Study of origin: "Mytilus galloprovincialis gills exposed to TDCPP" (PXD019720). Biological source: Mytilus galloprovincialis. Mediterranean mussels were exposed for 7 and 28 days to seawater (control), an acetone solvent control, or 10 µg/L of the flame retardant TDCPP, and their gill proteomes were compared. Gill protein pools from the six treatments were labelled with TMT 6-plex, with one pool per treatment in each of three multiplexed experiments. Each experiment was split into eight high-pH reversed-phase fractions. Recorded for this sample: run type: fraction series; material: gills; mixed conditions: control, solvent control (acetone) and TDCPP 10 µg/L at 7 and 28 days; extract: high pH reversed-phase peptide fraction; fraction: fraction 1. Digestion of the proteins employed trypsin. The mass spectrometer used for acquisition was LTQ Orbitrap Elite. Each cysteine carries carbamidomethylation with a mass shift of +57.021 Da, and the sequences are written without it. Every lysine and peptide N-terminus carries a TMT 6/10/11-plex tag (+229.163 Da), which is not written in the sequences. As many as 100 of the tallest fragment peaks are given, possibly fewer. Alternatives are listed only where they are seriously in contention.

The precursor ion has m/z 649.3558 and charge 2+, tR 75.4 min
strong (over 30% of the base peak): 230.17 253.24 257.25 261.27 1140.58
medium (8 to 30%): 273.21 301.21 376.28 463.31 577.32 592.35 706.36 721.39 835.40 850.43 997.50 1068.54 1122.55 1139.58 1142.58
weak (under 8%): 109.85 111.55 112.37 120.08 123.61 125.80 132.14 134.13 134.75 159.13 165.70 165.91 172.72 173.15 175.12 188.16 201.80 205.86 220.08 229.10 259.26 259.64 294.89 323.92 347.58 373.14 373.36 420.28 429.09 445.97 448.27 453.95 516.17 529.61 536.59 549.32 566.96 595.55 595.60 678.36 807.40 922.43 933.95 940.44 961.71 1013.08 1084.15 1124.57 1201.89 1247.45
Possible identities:
  AFEEESK - 99%
Cleavages seen: 6 of 6
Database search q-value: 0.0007
Neutral mass: 1296.697 Da
Residues whose order the peaks leave open: none
Marked peaks: 120.08 is immonium F | 230.17 is cleaved tag | 273.21 is a1 | 301.21 is b1 | 376.28 is y1 | 420.28 is a2 | 448.27 is b2 | 463.31 is y2 | 549.32 is a3 | 577.32 is b3 | 592.35 is y3 | 706.36 is b4 | 721.39 is y4 | 807.40 is a5 | 835.40 is b5 | 850.43 is y5 | 922.43 is b6 | 997.50 is y6